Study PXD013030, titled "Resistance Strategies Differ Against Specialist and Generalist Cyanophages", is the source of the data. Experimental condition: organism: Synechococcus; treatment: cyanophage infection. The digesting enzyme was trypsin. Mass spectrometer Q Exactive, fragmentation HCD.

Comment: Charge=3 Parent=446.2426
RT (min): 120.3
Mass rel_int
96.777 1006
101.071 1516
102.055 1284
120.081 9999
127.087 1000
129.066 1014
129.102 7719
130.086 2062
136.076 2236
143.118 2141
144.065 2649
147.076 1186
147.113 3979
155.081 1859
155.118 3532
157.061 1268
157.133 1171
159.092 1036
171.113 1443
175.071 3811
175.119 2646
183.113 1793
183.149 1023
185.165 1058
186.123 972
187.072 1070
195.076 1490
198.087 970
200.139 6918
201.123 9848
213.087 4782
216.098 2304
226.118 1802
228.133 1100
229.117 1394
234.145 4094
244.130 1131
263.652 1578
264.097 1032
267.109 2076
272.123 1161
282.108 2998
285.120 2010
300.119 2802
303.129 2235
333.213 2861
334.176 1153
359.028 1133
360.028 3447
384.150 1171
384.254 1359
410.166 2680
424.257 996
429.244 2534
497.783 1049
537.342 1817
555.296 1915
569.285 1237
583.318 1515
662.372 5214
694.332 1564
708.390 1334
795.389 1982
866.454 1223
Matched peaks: 120.08 -> imm F; 129.10 -> y1-H2O; 130.09 -> y1-NH3; 147.11 -> y1; 200.14 -> a2; 228.13 -> b2; 234.15 -> y2; 333.21 -> y3; 497.78 -> y9++; 555.30 -> y10++; 708.39 -> y6; 866.45 -> y8
Assignment: [Carbamidomethyl]-GIDKASDFLVSK, 0.70
Observed mass: 1335.706 Da